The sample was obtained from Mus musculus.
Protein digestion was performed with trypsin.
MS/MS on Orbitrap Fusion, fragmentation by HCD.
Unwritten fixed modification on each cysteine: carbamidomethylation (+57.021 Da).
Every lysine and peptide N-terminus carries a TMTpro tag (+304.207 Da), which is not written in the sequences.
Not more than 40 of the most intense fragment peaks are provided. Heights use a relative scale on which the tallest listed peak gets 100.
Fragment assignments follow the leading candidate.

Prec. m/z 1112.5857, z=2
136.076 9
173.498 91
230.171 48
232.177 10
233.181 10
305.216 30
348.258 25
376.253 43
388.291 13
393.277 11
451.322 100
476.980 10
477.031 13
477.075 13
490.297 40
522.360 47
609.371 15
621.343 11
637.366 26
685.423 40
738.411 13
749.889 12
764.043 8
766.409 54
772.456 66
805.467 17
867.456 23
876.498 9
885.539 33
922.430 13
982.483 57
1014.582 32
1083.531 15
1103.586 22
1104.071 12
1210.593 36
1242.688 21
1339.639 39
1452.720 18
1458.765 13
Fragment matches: y1 +K = 451.322 | y2 +A = 522.360 | y3 +Y = 685.423 | y4 +S = 772.456 | y5 +L = 885.539 | y6 +E = 1014.582 | y8 +EV = 1242.688 | y10 +TD = 1458.765 | b1 +A = 376.253 | b2 +N = 490.297 | b3 +F = 637.366 | b4 +E = 766.409 | b5 +T = 867.456 | b6 +D = 982.483 | b8 +EV = 1210.593 | b9 +E = 1339.639 | b10 +L = 1452.720 | a1 = 348.258 | a3 = 609.371 | a4 = 738.411 | precursor-H2O 2+ = 1103.586 | precursor-NH3 2+ = 1104.071 | Imm-Y = 136.076 | intact tag = 305.216
Assignment: ANFETDEVELSYAK, 0.99
Modifications: only the fixed ones
Chemical formula: C87[13C]14H156N18[15N]4O33
Theoretical neutral mass: 2223.1556 Da
Precursor error: +0.5 ppm
Intensity explained: 73%
Backbone bonds with an ion: 12 of 13
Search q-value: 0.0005
Protein's organism: Mus musculus
Precursor neutral mass: 2223.157 Da